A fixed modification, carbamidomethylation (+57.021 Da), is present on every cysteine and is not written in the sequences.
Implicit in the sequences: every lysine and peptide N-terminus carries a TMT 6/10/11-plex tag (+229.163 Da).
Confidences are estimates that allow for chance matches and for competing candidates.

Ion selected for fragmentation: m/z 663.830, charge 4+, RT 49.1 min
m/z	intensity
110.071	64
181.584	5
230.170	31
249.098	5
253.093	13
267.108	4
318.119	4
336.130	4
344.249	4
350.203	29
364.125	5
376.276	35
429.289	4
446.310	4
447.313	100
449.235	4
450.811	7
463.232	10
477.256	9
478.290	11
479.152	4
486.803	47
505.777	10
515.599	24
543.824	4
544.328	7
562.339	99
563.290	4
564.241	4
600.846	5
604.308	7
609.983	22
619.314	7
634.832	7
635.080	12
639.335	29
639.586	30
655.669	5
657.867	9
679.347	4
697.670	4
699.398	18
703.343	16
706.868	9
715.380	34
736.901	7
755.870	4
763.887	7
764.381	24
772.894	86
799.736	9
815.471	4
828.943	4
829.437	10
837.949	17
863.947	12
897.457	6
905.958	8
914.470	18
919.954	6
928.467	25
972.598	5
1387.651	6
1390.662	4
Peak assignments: 376.276 (y1+); 447.313 (y2+); 562.339 (y3+); 699.398 (y4+); 350.203 (y4++); 429.289 (b3++); 972.598 (b4+); 486.803 (b4++); 543.824 (b5++); 600.846 (b6++); 657.867 (b7++); 715.380 (b8++); 477.256 (b8+++); 772.894 (b9++); 515.599 (b9+++); 829.437 (b10++); 544.328 (y3-H2O+); 897.457 (y6-H3PO4+); 449.235 (y6-H3PO4++); 505.777 (y7-H3PO4++); 563.290 (y8-H3PO4++); 478.290 (b4-NH3++); 706.868 (b8-NH3++); 763.887 (b9-H2O++); 764.381 (b9-NH3++); 863.947 (b11-H3PO4++); 928.467 (b12-H3PO4++); 639.335 (parent-H3PO4++++); 249.098 (internal EH-H2O); 253.093 (internal HD); 267.108 (internal EH); 110.071 (Imm-H); 230.170 (whole tag); 639.586 (parent-H3PO4++++ isotope)
Ranking:
#1 RKNDNNNDDIS[+79.9663]EHDAK - very strong
Elemental formula: C97[13C]12H178N30[15N]3O41P
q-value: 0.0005
Protein: Transcription elongation factor SPT5, putative (PF3D7_0610900, C6KSV4)
Residues the ladder does not order: R1-N3, S11-E12

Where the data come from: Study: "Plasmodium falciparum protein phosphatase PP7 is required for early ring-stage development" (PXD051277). The sample was prepared from Plasmodium falciparum 3D7. Sample conditions: strain: 3D7 DiCre PP7-HA:loxP; material: schizonts (saponin-lysed parasite pellet); medium: RPMI 1640 with Albumax II in human erythrocytes; extract: SMOAC phosphopeptide enrichment, basic reversed-phase fractionation; tmt channels: vehicle (DMSO) vs rapamycin-induced PP7 disruption, 5 each; fraction: fraction 4. Proteolysis was carried out with trypsin. Instrument used: Orbitrap Eclipse. Fragmentation used: HCD.